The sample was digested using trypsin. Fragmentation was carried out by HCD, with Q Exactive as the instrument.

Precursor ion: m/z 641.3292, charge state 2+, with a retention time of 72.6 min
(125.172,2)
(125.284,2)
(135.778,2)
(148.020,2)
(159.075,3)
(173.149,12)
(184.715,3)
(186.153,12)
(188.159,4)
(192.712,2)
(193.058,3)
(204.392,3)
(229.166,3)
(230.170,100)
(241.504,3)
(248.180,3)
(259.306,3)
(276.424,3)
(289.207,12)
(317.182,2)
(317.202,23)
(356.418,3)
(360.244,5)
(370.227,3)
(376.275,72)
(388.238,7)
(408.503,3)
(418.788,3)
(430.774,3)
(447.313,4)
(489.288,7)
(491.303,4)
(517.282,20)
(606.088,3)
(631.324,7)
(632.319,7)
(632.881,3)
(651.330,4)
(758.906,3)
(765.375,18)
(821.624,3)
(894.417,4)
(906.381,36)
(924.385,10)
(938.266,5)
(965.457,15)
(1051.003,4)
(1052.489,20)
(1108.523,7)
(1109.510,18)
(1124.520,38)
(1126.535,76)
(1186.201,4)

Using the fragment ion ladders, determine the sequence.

The precursor ion at m/z 641.3292 carries charge 2+, so its neutral mass is 1280.644 Da.

y ions: C-terminus first, starting mass water plus a proton (19.018):
y1 376.275: +357.257 = K(+229.16)
y2 491.303: +115.028 = D
y3 651.330: +160.027 = C(+57.02)
y4 765.375: +114.045 = N
y5 894.417: +129.042 = E
y6 965.457: +71.040 = A
Whole peptide (MH+) minus the last y ion: 316.19 = S with the terminal +229.16

The b series is read from the N-terminus and starts from a proton (1.007):
b1 317.202: +316.195 = S with the terminal +229.16
b2 388.238: +71.036 = A
b3 517.282: +129.044 = E
b4 631.324: +114.042 = N
b6 906.381: +275.057 = a gap, perhaps C(+57.02) + D
Step from the final b ion to the whole peptide (MH+ - H2O): 357.26 = K(+229.16)

This spectrum was matched to [TMT6plex]-SAENC[Carbamidomethyl]DK[TMT6plex], which has a computed mass of 1280.644 Da.

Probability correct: 99%
Annotation: 230.170: intact tag | 289.207: a1 | 317.202: b1 | 360.244: a2 | 370.227: b2-H2O | 376.275: y1 | 388.238: b2 | 489.288: a3 | 491.303: y2 | 517.282: b3 | 631.324: b4 | 632.319: precursor-H2O^2+ | 651.330: y3 | 765.375: y4 | 894.417: y5 | 906.381: b6 | 965.457: y6